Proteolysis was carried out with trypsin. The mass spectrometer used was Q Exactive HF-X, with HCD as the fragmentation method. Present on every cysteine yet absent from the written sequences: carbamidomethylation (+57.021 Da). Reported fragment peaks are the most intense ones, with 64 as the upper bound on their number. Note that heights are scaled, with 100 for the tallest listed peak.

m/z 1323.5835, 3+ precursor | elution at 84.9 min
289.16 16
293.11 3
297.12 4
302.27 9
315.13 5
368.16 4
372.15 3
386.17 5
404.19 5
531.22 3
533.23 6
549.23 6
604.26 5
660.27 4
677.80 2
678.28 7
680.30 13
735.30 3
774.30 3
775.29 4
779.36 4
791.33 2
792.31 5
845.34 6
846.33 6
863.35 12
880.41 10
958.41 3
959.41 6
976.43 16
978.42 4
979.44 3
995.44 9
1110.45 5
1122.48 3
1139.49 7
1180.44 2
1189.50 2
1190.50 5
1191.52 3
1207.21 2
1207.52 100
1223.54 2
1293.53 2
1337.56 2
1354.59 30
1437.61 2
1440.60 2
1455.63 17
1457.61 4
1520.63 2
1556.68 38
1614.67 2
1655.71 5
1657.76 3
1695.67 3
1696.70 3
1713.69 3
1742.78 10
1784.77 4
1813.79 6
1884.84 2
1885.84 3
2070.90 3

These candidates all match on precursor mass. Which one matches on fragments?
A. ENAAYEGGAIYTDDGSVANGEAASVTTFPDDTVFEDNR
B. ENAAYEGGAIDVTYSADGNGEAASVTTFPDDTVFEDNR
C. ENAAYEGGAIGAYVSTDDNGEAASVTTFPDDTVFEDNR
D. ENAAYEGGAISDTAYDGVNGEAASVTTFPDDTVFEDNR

Option A, ENAAYEGGAIYTDDGSVANGEAASVTTFPDDTVFEDNR. The b and y ion matches total 30 for A, 27 for B, 27 for C and 27 for D.

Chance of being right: 0.99
Peak annotations: y2 at 289.16, y3 at 404.19, y4 at 533.23, y5 at 680.30, y6 at 779.36, y7 at 880.41, y8 at 995.44, y9 at 1110.45, y10 at 1207.52, y10(2+) at 604.26, y11 at 1354.59, y11(2+) at 677.80, y12 at 1455.63, y13 at 1556.68, y15 at 1742.78, y16 at 1813.79, y17 at 1884.84, y19 at 2070.90, b3 at 315.13, b4 at 386.17, b5 at 549.23, b6 at 678.28, b7 at 735.30, b8 at 792.31, b9 at 863.35, b10 at 976.43, b11 at 1139.49, b16 at 1614.67, b17 at 1713.69, b18 at 1784.77, y8-NH3 at 978.42, y10-H2O at 1189.50, y10-NH3 at 1190.50, y12-H2O at 1437.61, b3-H2O at 297.12, b4-H2O at 368.16, b5-H2O at 531.22, b6-H2O at 660.27, b8-H2O at 774.30, b8-NH3 at 775.29, b9-H2O at 845.34, b9-NH3 at 846.33, b10-H2O at 958.41, b10-NH3 at 959.41, b11-NH3 at 1122.48, b12-NH3 at 1223.54, b13-H2O at 1337.56, b17-NH3 at 1696.70, internal YE at 293.11, internal ANGE at 372.15, y17 isotope at 1885.84